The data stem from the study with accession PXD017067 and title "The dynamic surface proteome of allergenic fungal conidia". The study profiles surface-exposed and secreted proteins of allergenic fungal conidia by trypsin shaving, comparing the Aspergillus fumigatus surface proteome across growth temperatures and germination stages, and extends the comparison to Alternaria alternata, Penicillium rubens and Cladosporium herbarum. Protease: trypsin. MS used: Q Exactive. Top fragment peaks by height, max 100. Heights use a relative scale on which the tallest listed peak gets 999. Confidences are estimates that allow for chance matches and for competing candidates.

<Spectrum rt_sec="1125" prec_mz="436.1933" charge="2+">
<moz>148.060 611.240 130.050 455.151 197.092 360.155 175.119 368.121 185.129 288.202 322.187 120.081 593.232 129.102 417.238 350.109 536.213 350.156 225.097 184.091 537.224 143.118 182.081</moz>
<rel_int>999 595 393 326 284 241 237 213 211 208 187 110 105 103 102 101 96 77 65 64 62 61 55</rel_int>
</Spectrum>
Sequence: DDHSVGIE, very likely
Modified residues: none | Molecular formula: C35H54N10O16 | Share of listed intensity explained: 61% | Bond coverage: 4 of 7 | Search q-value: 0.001 | Source protein: GPI anchored protein, putative (AFUA_4G09600, Q4WPK6) | Protein positions: 187-194 | Neutral mass: 870.372 Da
Annotation:
148.060 → y1 +E
417.238 → y4 +VGI
368.121 → b3 +DDH
455.151 → b4 +S
611.240 → b6 +VG
130.050 → y1-H2O
350.109 → b3-H2O
536.213 → b5-H2O
593.232 → b6-H2O
225.097 → HS internal